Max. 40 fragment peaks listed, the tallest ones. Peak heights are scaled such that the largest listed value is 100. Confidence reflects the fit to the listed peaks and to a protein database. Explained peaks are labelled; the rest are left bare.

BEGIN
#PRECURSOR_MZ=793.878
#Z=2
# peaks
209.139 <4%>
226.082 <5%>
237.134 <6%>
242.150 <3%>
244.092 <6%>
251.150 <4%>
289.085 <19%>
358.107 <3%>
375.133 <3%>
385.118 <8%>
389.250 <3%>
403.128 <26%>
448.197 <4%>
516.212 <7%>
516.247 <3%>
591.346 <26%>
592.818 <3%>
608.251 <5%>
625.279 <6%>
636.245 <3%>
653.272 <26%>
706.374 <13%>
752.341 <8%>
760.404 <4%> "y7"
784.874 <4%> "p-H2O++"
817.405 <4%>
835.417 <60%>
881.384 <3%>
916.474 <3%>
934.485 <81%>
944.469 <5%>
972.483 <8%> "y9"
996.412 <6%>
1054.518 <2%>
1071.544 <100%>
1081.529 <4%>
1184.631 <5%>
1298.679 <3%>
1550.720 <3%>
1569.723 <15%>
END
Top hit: DGNQSLPDPMSVAQK
Probability: 0.60
Precursor neutral mass: 1585.741 Da

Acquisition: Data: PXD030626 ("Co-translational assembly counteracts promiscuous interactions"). Material from Saccharomyces cerevisiae was analysed. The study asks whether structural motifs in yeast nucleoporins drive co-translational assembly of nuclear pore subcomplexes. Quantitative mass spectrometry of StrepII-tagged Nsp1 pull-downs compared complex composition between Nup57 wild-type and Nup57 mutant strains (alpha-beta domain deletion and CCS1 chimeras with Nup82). Strep-Tactin affinity pull-down eluates reduced (TCEP), alkylated (IAA), S-trap tryptic digestion, OASIS desalting; nano-LC C18 (50 cm) 90 min gradient, data-dependent HCD on Orbitrap Fusion Lumos. Sample conditions: material: affinity pull-down eluate. Enzymatic digestion was performed using trypsin. Acquisition instrument: Orbitrap Fusion Lumos. Processing: isotope clusters collapsed and converted to charge 1; other peaks left as measured.